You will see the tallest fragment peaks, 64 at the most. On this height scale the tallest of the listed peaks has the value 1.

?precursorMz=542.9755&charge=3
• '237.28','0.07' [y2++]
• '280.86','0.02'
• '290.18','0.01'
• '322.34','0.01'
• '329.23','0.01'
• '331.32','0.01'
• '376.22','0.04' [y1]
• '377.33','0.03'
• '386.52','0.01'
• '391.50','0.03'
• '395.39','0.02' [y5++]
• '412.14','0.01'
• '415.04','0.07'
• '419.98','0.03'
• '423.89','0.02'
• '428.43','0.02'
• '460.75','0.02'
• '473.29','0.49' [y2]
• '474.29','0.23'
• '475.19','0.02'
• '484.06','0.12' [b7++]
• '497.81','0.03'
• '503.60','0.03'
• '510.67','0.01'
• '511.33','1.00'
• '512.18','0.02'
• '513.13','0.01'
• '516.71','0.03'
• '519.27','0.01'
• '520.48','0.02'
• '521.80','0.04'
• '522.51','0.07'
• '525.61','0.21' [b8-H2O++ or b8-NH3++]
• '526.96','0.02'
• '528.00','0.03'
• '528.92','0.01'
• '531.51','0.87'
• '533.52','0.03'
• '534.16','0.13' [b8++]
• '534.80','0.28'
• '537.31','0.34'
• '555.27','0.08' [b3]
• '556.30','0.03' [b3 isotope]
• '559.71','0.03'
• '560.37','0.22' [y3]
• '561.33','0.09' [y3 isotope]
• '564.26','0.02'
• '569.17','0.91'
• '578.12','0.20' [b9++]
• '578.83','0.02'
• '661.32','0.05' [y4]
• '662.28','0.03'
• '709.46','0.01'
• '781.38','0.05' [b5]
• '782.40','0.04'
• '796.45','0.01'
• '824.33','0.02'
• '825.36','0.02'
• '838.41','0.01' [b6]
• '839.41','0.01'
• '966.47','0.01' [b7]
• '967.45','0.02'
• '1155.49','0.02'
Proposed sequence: (+229.16)-VPEPEGQTSPK(+229.16)
Match probability: 99%
Bonds covered: 7 of 10; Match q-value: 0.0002; Organism: Homo sapiens; Neutral mass: 1625.905 Da; Residues whose order the peaks leave open: V1-E3, P4-E5

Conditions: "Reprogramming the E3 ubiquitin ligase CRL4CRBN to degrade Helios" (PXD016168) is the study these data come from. Biological source: Homo sapiens. Sample conditions: run type: fraction series; strain: Jurkat; material: cells; health: T-cell acute lymphoblastic leukemia cell line; time: 4 hours; tmt channels: vehicle (DMSO) x3, ALV1 1 µM, ALV2 1 µM; fraction: 5. The digest was prepared with trypsin. Note that the data were acquired on Orbitrap Fusion Lumos with CID fragmentation. The fragment scans are low resolution (about ±0.5 m/z).